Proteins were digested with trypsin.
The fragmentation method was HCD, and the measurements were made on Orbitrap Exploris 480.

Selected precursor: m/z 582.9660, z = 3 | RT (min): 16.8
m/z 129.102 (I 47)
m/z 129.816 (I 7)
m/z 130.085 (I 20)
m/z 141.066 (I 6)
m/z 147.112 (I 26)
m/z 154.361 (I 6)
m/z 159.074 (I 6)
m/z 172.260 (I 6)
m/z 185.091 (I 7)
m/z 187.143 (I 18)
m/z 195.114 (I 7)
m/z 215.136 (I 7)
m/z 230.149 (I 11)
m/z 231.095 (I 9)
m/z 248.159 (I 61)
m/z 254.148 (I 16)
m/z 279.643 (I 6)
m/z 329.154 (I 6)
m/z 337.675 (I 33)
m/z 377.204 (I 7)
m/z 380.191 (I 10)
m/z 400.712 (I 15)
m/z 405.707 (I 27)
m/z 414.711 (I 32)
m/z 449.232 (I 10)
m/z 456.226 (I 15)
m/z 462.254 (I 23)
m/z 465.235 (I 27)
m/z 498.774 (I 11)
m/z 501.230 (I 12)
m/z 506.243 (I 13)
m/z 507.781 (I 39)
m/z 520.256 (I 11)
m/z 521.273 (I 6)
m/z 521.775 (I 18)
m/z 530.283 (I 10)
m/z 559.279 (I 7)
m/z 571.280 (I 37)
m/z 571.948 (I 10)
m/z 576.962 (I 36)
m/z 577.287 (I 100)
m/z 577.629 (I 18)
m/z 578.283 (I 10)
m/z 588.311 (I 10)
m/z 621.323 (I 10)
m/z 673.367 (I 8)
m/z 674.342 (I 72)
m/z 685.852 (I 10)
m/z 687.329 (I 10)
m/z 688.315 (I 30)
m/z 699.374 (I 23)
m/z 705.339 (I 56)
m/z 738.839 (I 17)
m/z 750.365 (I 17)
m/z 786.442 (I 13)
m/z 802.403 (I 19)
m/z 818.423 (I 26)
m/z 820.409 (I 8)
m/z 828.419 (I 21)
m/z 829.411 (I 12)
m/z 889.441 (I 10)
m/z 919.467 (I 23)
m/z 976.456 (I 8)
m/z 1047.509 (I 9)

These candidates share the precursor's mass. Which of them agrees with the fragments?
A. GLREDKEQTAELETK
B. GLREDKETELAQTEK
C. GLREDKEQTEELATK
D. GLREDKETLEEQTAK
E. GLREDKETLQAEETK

Best fit: E
Compare the matched b and y ions: 10 for A, 10 for B, 8 for C, 10 for D and 17 for E.

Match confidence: almost certain
Annotated peaks: 129.102 = y1-H2O, 130.085 = y1-NH3, 147.112 = y1, 187.143 = internal TL-CO, 215.136 = internal TL, 230.149 = y2-H2O, 231.095 = internal ET, 248.159 = y2, 377.204 = y3, 400.712 = y7-H2O++, 405.707 = b7-H2O++, 414.711 = b7++, 456.226 = b8-H2O++, 465.235 = b8++, 506.243 = y4, 521.775 = b9++, 571.280 = b5, 576.962 = prec-H2O+++, 577.287 = y5, 621.323 = b11++, 685.852 = b12++, 687.329 = y6-H2O, 688.315 = y6-NH3, 699.374 = b6, 705.339 = y6, 750.365 = b13++, 818.423 = y7, 828.419 = b7, 919.467 = y8